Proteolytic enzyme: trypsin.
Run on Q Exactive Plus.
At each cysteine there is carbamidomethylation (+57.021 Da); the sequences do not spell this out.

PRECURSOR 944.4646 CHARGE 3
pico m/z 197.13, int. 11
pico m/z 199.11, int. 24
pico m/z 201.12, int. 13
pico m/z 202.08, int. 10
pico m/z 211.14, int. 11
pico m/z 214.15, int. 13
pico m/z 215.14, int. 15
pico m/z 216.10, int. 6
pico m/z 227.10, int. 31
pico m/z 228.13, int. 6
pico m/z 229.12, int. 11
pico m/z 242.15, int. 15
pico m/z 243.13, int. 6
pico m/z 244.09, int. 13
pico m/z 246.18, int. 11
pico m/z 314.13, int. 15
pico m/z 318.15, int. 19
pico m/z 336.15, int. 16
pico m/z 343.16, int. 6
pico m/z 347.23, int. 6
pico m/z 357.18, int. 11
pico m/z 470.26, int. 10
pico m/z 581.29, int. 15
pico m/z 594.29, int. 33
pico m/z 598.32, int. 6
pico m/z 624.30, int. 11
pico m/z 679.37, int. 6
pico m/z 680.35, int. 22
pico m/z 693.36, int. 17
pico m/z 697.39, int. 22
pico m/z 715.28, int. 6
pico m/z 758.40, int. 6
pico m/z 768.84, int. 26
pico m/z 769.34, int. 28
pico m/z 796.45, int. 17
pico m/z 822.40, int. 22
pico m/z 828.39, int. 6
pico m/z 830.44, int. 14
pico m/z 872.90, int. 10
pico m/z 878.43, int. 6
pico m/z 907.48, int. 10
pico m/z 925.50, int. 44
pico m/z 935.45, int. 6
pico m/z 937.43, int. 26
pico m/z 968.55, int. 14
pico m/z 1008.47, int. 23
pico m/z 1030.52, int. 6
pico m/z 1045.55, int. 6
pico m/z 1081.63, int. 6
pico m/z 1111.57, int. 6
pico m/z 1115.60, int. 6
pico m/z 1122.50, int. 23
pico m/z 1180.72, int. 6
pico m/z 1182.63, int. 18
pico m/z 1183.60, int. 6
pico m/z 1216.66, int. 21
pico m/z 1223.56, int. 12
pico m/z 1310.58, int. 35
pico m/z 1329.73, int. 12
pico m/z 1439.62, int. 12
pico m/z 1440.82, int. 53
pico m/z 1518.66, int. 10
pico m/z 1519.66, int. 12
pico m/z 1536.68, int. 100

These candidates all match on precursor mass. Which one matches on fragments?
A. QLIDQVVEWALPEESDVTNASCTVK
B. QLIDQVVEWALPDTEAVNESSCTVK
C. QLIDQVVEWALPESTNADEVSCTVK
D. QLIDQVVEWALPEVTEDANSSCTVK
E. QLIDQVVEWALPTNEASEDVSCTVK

The peptide is QLIDQVVEWALPESTNADEVSCTVK (C). The b and y ion matches total 15 for A, 15 for B, 21 for C, 15 for D and 16 for E.

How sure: secure
Fragment annotation: 199.11 int(PE-28); 201.12 int(TV); 211.14 int(LP); 214.15 a2; 216.10 int(TN); 227.10 int(PE); 228.13 int(QV); 229.12 int(ID); 242.15 b2; 244.09 int(DQ); 246.18 y2; 314.13 int(PES); 343.16 int(DQV); 347.23 y3; 357.18 int(IDQ); 470.26 b4; 581.29 b5-17; 594.29 y5; 598.32 b5; 679.37 b6-18; 680.35 b6-17; 693.36 y6; 697.39 b6; 768.84 y14^2+; 769.34 y14^2+ isotope; 796.45 b7; 822.40 y7; 907.48 b8-18; 925.50 b8; 937.43 y8; 1008.47 y9; 1111.57 b9; 1122.50 y10; 1182.63 b10; 1223.56 y11; 1310.58 y12; 1439.62 y13; 1518.66 y14-18; 1519.66 y14-17; 1536.68 y14